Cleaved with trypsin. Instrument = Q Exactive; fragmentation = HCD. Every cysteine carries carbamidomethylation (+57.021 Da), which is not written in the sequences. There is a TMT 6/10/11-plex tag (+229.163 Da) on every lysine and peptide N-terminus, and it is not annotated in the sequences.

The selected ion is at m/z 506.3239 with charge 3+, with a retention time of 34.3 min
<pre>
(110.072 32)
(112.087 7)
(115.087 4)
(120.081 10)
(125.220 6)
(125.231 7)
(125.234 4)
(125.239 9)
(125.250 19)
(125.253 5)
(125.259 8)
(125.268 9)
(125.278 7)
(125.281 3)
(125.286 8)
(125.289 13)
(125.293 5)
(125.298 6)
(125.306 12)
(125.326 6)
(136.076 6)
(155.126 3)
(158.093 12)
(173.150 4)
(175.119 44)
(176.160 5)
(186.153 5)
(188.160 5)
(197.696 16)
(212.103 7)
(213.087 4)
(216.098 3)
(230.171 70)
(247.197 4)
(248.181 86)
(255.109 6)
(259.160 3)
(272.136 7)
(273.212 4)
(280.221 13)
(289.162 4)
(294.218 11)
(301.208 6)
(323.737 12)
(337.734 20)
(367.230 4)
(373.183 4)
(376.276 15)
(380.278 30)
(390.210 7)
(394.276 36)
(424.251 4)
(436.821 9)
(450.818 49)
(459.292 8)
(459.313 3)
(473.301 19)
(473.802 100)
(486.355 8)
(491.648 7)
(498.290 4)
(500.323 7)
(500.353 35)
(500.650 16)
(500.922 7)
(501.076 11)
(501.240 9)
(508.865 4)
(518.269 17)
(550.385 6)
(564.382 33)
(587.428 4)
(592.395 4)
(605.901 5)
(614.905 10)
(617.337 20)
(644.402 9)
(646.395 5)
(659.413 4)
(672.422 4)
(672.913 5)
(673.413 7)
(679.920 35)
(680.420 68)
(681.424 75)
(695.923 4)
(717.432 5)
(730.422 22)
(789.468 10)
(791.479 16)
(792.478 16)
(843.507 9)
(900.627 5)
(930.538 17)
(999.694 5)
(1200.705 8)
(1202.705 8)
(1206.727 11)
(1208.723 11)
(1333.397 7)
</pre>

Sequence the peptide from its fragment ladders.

The 3+ precursor at m/z 506.3239 corresponds to a neutral mass of 1515.950 Da.

y ions read from the C-terminal end; the starting point is water plus a proton (19.018):
y1 175.119: +156.101 = R
y2 289.162: +114.043 = N
y3 390.210: +101.048 = T
y4 518.269: +128.059 = Q
y5 617.337: +99.068 = V
y6 730.422: +113.085 = L/I
y7 843.507: +113.085 = L/I
y8 930.538: +87.031 = S
Remainder from the last y ion to MH+: 586.42 = K(+229.16) with the terminal +229.16

From the N-terminus, the b series, with one proton (1.007) as its origin:
b1 587.428: +586.421 = K(+229.16) with the terminal +229.16
b? 900.627: +313.199 = an unresolved gap
b? 999.694: +99.067 = V

We match the spectrum to KSLLVQTNR, calculated mass 1515.950 Da. Note that the steps do not separate L from I.

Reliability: secure
Identified fragments: {"112.087": "immonium R-NH3", "158.093": "y1-NH3", "175.119": "y1", "230.171": "whole tag", "272.136": "y2-NH3", "289.162": "y2", "294.218": "b1 2+", "337.734": "b2 2+", "373.183": "y3-NH3", "390.210": "y3", "394.276": "b3 2+", "450.818": "b4 2+", "500.323": "p-H2O 3+", "500.353": "b5 2+", "500.650": "p-NH3 3+", "501.240": "y4-NH3", "518.269": "y4", "564.382": "b6 2+", "587.428": "b1", "605.901": "b7-H2O 2+", "614.905": "b7 2+", "617.337": "y5", "730.422": "y6", "843.507": "y7", "900.627": "b4", "930.538": "y8", "999.694": "b5"}